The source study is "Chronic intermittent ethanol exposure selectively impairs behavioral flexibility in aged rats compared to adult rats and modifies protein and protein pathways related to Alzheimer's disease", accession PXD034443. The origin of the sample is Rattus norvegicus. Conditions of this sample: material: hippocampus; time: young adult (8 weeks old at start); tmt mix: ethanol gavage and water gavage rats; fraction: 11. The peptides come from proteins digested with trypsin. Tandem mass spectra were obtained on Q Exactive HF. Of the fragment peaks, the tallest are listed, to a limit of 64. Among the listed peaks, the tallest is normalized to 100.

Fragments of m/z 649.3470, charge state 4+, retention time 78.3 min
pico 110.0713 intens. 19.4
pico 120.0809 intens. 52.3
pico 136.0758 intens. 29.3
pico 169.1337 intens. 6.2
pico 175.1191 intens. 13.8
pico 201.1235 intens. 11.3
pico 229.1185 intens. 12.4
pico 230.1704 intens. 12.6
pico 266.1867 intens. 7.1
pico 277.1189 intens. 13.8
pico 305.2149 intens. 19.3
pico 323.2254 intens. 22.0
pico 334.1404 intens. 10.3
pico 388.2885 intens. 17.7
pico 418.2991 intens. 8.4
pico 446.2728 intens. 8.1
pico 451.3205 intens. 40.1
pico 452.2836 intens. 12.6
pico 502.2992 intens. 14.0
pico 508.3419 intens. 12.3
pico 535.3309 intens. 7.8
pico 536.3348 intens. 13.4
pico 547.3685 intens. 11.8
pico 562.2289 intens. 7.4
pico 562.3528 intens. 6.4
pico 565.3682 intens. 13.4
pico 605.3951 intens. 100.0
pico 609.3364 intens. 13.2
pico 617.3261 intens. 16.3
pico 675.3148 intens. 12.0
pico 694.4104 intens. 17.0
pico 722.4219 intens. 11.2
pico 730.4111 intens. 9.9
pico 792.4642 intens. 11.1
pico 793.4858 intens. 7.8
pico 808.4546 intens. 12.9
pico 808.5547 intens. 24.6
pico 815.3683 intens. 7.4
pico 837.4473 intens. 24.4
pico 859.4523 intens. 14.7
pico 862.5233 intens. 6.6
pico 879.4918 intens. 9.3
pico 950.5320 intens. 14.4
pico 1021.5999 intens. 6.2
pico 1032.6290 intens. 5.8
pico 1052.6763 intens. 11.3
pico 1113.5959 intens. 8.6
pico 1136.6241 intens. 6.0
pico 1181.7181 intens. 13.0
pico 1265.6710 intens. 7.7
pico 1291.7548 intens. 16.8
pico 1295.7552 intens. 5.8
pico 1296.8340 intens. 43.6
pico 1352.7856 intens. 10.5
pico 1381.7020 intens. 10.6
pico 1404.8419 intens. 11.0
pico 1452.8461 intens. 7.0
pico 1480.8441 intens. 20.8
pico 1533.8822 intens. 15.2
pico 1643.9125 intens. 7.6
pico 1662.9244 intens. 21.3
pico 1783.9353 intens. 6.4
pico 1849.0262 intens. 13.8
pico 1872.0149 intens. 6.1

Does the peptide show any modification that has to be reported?
Yes. Modification entry: oxidation on M1 and a TMTpro tag on K13.

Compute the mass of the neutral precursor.
Applying (m/z − 1.00728) × 4 yields 2593.359 Da.

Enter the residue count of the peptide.
The peptide is 20 residues long.

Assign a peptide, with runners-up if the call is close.
M(+15.99)VNSNLASVEELK(+304.21)EIDVEVR (0.99)

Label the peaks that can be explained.
1662.9244 → y11+
305.2149 → tag ion
694.4104 → y9-NH3++
1291.7548 → y8+
617.3261 → y5+
1533.8822 → y10+
859.4523 → y7+
502.2992 → y4+
1849.0262 → y13+
175.1191 → y1+
675.3148 → b6+
1404.8419 → y9+
730.4111 → y6+
562.2289 → b5+
815.3683 → b8-H2O+

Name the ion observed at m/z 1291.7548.
Peak at m/z 1291.7548, assigned y8+: the last 8 residues (KEIDVEVR), charge 1+.

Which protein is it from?
Pyruvate dehydrogenase E1 component subunit alpha, somatic form, mitochondrial (Pdha1, P26284), residues 324 to 343; the same sequence is also encoded elsewhere (other genes: 1).

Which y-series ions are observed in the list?
y1, y4, y5, y6, y7, y8, y9, y10, y11 and y13.

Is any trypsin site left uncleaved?
Count: 1. Location: after K13.